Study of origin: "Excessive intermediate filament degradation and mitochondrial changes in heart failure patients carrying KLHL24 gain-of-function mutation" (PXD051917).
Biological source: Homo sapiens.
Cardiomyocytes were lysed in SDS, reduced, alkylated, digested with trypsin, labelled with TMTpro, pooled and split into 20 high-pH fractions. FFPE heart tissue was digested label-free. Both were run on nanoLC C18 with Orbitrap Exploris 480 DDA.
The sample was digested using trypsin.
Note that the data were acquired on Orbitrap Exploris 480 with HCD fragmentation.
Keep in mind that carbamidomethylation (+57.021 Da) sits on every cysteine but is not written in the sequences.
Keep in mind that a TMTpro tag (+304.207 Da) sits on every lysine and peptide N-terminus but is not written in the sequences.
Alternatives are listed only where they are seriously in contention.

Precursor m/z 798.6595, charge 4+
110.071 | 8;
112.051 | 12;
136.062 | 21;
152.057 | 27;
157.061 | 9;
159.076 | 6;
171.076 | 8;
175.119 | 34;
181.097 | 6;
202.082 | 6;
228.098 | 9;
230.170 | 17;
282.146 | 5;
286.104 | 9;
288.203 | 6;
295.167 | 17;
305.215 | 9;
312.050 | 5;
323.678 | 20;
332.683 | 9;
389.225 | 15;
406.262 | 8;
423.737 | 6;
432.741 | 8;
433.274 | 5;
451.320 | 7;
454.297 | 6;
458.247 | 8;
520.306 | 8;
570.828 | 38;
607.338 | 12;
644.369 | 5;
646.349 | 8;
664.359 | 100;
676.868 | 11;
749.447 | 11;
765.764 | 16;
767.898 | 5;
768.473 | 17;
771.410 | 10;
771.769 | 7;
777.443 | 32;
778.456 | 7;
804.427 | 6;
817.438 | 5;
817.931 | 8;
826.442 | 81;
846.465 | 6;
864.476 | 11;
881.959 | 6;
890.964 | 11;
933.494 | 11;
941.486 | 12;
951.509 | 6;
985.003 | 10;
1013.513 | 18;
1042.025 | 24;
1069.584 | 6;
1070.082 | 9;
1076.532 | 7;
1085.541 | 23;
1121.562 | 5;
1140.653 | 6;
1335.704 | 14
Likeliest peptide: TNSGISSASGGSTEPTTPDSERPAQALLR
Confidence: confident
Modified residues: only the fixed ones
Formula: C125[13C]7H220N38[15N]2O51
Monoisotopic mass: 3190.6027 Da
Backbone bonds with an ion: 19 of 28
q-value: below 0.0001
Protein: Ral GTPase-activating protein subunit beta (RALGAPB, Q86X10)
Protein positions: 718-746
Organism: Homo sapiens
Peak labels:
110.071 | 8 (unknown);
112.051 | 12 (unknown);
136.062 | 21 (unknown);
152.057 | 27 (unknown);
157.061 | 9 (unknown);
159.076 | 6 (int. SA);
171.076 | 8 (unknown);
175.119 | 34 (y1);
181.097 | 6 (unknown);
202.082 | 6 (int. NS);
228.098 | 9 (unknown);
230.170 | 17 (unknown);
282.146 | 5 (unknown);
286.104 | 9 (unknown);
288.203 | 6 (y2);
295.167 | 17 (unknown);
305.215 | 9 (cleaved tag);
312.050 | 5 (unknown);
323.678 | 20 (unknown);
332.683 | 9 (unknown);
389.225 | 15 (unknown);
406.262 | 8 (b1);
423.737 | 6 (unknown);
432.741 | 8 (unknown);
433.274 | 5 (unknown);
451.320 | 7 (unknown);
454.297 | 6 (unknown);
458.247 | 8 (unknown);
520.306 | 8 (b2);
570.828 | 38 (y10(2+));
607.338 | 12 (b3);
644.369 | 5 (unknown);
646.349 | 8 (b4-H2O);
664.359 | 100 (b4);
676.868 | 11 (y12(2+));
749.447 | 11 (a5);
765.764 | 16 (unknown);
767.898 | 5 (unknown);
768.473 | 17 (y7);
771.410 | 10 (unknown);
771.769 | 7 (unknown);
777.443 | 32 (b5);
778.456 | 7 (unknown);
804.427 | 6 (unknown);
817.438 | 5 (y15-H2O(2+));
817.931 | 8 (y15-NH3(2+));
826.442 | 81 (y15(2+));
846.465 | 6 (b6-H2O);
864.476 | 11 (b6);
881.959 | 6 (y16-H2O(2+));
890.964 | 11 (y16(2+));
933.494 | 11 (b7-H2O);
941.486 | 12 (y17(2+));
951.509 | 6 (b7);
985.003 | 10 (y18(2+));
1013.513 | 18 (y19(2+));
1042.025 | 24 (y20(2+));
1069.584 | 6 (unknown);
1070.082 | 9 (unknown);
1076.532 | 7 (y21-H2O(2+));
1085.541 | 23 (y21(2+));
1121.562 | 5 (unknown);
1140.653 | 6 (y10);
1335.704 | 14 (y12-NH3)